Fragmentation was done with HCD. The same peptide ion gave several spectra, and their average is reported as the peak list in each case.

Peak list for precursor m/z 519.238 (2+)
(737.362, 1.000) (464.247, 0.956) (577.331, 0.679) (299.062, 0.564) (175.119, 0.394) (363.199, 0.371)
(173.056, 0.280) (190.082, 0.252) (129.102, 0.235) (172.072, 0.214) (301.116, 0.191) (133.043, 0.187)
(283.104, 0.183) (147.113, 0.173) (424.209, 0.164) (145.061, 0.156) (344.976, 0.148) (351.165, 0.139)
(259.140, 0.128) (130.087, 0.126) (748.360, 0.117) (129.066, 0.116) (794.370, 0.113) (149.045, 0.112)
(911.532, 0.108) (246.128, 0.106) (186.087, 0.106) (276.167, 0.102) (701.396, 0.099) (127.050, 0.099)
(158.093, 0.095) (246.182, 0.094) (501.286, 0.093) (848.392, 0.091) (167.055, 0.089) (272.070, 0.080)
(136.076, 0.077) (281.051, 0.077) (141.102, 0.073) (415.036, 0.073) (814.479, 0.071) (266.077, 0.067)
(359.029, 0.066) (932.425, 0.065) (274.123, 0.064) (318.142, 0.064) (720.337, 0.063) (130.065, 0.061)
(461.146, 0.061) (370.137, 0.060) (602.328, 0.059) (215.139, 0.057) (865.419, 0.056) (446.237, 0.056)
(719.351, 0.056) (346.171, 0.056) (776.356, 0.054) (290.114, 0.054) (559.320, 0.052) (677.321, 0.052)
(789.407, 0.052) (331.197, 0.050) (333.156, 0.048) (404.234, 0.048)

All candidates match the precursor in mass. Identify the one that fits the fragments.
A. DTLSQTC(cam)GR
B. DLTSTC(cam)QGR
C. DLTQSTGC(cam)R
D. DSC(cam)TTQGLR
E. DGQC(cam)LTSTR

Select E (DGQC(cam)LTSTR). Number of matched b and y ions: 1 for A, 1 for B, 1 for C, 1 for D and 10 for E.

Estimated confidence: near certain
Peak annotations: immonium C(cam) (133.043), a2+ (145.061), y1-NH3+ (158.093), b2+ (173.056), y1+ (175.119), int. GQ (186.087), int. LT (215.139), int. C(cam)L-CO (246.128), y2-NH3+ (259.140), int. C(cam)L (274.123), y2+ (276.167), b3-H2O+ (283.104), b3+ (301.116), y3-NH3+ (346.171), y3+ (363.199), y7-H2O++ (424.209), y4-H2O+ (446.237), b4+ (461.146), y4+ (464.247), y5-H2O+ (559.320), y5+ (577.331), y6-H2O+ (719.351), y6-NH3+ (720.337), y6+ (737.362), y7-NH3+ (848.392), y7+ (865.419)